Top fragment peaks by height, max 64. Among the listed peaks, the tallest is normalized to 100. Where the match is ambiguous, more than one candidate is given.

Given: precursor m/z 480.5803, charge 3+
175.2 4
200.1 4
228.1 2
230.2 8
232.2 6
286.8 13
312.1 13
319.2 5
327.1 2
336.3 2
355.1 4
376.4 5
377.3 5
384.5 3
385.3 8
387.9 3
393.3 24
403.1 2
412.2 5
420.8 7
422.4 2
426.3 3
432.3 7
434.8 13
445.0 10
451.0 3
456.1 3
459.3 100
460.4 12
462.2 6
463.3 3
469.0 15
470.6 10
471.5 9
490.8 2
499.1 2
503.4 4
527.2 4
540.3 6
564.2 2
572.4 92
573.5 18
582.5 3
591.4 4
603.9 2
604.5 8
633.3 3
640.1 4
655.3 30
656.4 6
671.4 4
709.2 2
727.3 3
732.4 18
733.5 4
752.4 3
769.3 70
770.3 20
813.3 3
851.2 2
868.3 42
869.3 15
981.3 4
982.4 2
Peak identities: {"175.2": "y1+", "312.1": "y2+", "459.3": "y3+", "230.2": "y3++", "572.4": "y4+", "286.8": "y4++", "671.4": "y5+", "336.3": "y5++", "393.3": "y6++", "377.3": "b3+", "540.3": "b4+", "655.3": "b5+", "769.3": "b6+", "868.3": "b7+", "434.8": "b7++", "460.4": "y3+ isotope", "573.5": "y4+ isotope", "656.4": "b5+ isotope", "770.3": "b6+ isotope", "869.3": "b7+ isotope"}
Rank 1: RGYYDNVIFHR (prob. 99%)
Chemical formula: C66H94N20O17
Calculated monoisotopic mass: 1438.7106 Da
Error: +5.9 ppm
Intensity explained: 71%
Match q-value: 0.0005
Organism: Oryza sativa
Precursor neutral mass: 1438.719 Da
Residues whose order the peaks leave open: R1-Y3

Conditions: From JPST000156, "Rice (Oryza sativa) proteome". The sample under study is from Oryza sativa. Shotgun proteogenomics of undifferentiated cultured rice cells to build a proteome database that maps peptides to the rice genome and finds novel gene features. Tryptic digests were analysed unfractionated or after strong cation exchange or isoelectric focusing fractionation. Experimental condition: material: undifferentiated cultured cells; extract: tryptic digest; fraction: IEF fraction 5. Proteolysis was carried out with trypsin. For these measurements the instrument was LTQ Orbitrap. Fragment tolerance: 0.5 m/z.